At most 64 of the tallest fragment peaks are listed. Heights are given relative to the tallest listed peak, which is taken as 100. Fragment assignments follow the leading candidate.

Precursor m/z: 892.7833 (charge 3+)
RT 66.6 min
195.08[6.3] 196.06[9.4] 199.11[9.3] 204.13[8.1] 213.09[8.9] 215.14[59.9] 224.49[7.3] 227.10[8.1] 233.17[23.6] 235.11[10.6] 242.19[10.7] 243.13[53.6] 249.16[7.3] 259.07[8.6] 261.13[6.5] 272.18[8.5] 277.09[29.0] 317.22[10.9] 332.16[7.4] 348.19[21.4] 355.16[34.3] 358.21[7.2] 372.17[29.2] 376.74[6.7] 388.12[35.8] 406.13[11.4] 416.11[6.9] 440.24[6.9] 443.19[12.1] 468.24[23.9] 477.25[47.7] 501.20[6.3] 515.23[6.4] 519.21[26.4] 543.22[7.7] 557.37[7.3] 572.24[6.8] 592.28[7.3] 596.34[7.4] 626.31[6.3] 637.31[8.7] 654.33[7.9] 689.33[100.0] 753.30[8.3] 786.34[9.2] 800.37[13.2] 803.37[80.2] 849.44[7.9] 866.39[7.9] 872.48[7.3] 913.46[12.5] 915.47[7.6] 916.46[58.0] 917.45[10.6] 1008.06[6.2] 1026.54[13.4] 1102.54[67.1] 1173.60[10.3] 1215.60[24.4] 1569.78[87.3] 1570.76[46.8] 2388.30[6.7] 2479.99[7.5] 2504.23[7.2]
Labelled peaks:
* 317.22 = y3
* 477.25 = y4
* 592.28 = y5
* 689.33 = y6
* 803.37 = y7
* 916.46 = y8
* 1102.54 = y9
* 1215.60 = y10
* 1569.78 = y13
* 849.44 = y14++
* 243.13 = b2
* 519.21 = b4
* 866.39 = b7
* 242.19 = y2-H2O
* 786.34 = y7-NH3
* 501.20 = b4-H2O
* 215.14 = a2
* 199.11 = int. PE-CO
* 213.09 = int. PD
* 227.10 = int. PE
* 235.11 = int. AY
* 259.07 = int. EM(ox)-H2O
* 261.13 = int. M(ox)L
* 277.09 = int. EM(ox)
* 332.16 = int. M(ox)LA
* 348.19 = int. LAY
* 355.16 = int. PEQ
* 388.12 = int. EEM(ox)-H2O
* 406.13 = int. EEM(ox)
* 468.24 = int. PEQL
* 543.22 = int. PDC(cam)GL
* 654.33 = int. PEQLW
Peptide call: IEEM(ox)LAYLKPEQLWINPDC(cam)GLK
Reliability: high
Mods: oxidation on M4 and carbamidomethylation on C19
Calculated mass: 2675.3339 Da
Error: -2.2 ppm
Bonds covered: 13 of 21
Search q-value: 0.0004
Protein's organism: Sordaria macrospora
Stretches of unproven order: I1-E2, E3-M4, L5-Y7, P10-Q12, G20-K22

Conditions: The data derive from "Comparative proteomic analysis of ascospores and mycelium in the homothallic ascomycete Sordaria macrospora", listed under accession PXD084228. organism=Sordaria macrospora. Experimental condition: genotype: wild type; medium: SWG medium. enzyme=trypsin. Fragmentation by HCD; spectra measured on Q Exactive HF.